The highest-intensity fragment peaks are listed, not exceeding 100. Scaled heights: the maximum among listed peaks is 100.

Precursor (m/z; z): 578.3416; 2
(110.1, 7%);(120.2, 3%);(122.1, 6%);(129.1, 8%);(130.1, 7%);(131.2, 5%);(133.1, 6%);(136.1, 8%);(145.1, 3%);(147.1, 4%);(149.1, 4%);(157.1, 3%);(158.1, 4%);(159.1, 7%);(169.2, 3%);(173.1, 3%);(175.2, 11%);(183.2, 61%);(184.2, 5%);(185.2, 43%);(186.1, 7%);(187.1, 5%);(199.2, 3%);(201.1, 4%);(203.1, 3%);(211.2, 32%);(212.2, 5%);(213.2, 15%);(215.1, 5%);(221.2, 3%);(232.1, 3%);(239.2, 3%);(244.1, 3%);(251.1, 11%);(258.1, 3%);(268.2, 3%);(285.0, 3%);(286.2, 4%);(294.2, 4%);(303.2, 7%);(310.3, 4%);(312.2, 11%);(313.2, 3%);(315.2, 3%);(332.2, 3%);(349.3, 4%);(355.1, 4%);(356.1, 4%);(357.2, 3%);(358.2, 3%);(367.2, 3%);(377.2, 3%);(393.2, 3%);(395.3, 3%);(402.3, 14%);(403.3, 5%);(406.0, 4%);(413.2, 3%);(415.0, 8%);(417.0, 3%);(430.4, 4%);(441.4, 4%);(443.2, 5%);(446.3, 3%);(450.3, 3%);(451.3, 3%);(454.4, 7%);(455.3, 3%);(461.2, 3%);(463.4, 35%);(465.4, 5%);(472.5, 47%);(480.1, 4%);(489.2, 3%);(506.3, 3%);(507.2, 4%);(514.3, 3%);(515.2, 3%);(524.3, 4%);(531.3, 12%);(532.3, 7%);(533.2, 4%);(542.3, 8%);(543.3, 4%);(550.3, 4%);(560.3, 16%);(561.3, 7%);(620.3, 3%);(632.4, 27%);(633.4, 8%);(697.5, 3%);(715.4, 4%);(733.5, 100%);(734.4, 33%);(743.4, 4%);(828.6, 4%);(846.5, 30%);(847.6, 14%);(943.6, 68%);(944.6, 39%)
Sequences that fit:
* IVPLTTEVAGR, probability 99%
Intensity explained: 56%
Bonds covered: 9 of 10
From protein: Fe2OG dioxygenase domain-containing protein (Tb11.01.2740, Q383I2)
Residues the ladder does not order: I1-V2
Assigned peaks:
175.2	y1+
232.1	y2+
303.2	y3+
402.3	y4+
531.3	y5+
632.4	y6+
733.5	y7+
846.5	y8+
943.6	y9+
472.5	y9++
213.2	b2+
310.3	b3+
524.3	b5+
158.1	y1-NH3+
215.1	y2-NH3+
286.2	y3-NH3+
514.3	y5-NH3+
715.4	y7-H2O+
828.6	y8-H2O+
463.4	y9-H2O++
185.2	a2+
403.3	y4+ iso1
633.4	y6+ iso1
734.4	y7+ iso1
847.6	y8+ iso1
944.6	y9+ iso1

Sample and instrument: The analysed material came from Trypanosoma brucei. Sample details: strain: procyclic form 29-13; material: mitochondrial extract; extract: streptavidin pulldown of biotinylated proteins; genotype: RESC8-TurboID, RESC14 RNAi. Digest: trypsin. Spectra were acquired by HCD fragmentation; the instrument was Orbitrap Fusion Lumos. Low-resolution MS/MS; allow 0.5 m/z on fragment masses.